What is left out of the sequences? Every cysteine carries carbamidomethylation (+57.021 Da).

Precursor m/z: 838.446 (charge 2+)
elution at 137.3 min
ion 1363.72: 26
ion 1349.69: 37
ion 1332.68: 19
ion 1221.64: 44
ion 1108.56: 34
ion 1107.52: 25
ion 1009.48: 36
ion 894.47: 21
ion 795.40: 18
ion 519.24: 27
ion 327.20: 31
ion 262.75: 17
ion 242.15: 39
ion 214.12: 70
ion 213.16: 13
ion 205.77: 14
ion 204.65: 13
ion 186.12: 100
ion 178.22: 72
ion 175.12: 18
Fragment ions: 186.12 [a2+]; 213.16 [VI internal]; 214.12 [b2+]; 327.20 [b3+]; 519.24 [y4+]; 795.40 [y6+]; 894.47 [y7+]; 1009.48 [y8+]; 1108.56 [y9+]; 1221.64 [y10+]; 1332.68 [y11-NH3+]; 1349.69 [y11+]
Peptide matches:
1) NVIQLVDVLYNEEK, 0.99
Modifications: none
Calculated monoisotopic mass: 1674.8829 Da
Explained intensity: 67%
Bond coverage: 8 of 13
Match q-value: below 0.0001
Protein match: Serine/threonine-protein kinase STK11 (STK11, Q15831)
Taxon: Homo sapiens
Measured neutral mass: 1674.877 Da
Residues the ladder does not order: N1-V2, L9-Y10, N11-K14

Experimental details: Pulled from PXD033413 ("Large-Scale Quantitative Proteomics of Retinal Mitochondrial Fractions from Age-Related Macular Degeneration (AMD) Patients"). Source organism: Homo sapiens. Conditions of this sample: material: retinal pigment epithelium, organelle-enriched fraction; clinical group: no AMD (Minnesota Grading System stage 1). Enzyme used for proteolysis: trypsin. Which instrument? Orbitrap Fusion Lumos.